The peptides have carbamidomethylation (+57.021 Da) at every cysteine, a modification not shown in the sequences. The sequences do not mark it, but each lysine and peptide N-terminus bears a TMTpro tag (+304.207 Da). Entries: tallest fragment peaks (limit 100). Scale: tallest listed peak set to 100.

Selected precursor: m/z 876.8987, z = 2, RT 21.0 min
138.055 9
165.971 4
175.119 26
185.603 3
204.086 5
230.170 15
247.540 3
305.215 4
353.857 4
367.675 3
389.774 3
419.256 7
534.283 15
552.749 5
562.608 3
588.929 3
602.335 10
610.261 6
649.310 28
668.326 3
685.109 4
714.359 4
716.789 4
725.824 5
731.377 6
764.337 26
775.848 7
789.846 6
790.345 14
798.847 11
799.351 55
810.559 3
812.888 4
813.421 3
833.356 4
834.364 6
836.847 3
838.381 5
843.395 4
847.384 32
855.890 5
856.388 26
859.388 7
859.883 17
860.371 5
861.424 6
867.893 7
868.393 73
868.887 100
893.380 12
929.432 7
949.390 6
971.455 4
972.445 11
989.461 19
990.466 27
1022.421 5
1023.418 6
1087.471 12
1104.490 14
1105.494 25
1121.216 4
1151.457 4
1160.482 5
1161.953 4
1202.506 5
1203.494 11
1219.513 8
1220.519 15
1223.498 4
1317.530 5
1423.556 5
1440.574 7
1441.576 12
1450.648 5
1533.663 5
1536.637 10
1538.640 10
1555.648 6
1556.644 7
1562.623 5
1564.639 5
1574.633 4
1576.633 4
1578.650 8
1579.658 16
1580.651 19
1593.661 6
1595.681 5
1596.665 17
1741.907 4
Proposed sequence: NDDDEEEAARER
Confidence: secure
PTMs: only the fixed ones | Formula: C62[13C]7H110N20[15N]2O31 | Precursor mass error: -3.1 ppm | Matched intensity: 41% | Protein: Caldesmon (CALD1, Q05682) | Order taken from the database: A8-E11
Peak annotations:
  175.119 y1+
  305.215 cleaved tag
  419.256 b1+
  534.283 b2+
  552.749 y9++
  602.335 y5+
  610.261 y10++
  649.310 b3+
  731.377 y6+
  764.337 b4+
  789.846 b11++
  843.395 y7-NH3+
  867.893 precursor-H2O++
  868.393 precursor-NH3++
  868.887 precursor-NH3++ isotope
  893.380 b5+
  971.455 y8-H2O+
  989.461 y8+
  1022.421 b6+
  1023.418 b6+ isotope
  1087.471 y9-NH3+
  1104.490 y9+
  1151.457 b7+
  1219.513 y10+

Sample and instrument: Organism(s): Homo sapiens. Protease for the digest: trypsin. MS2 spectra: HCD, acquired on Orbitrap Exploris 480.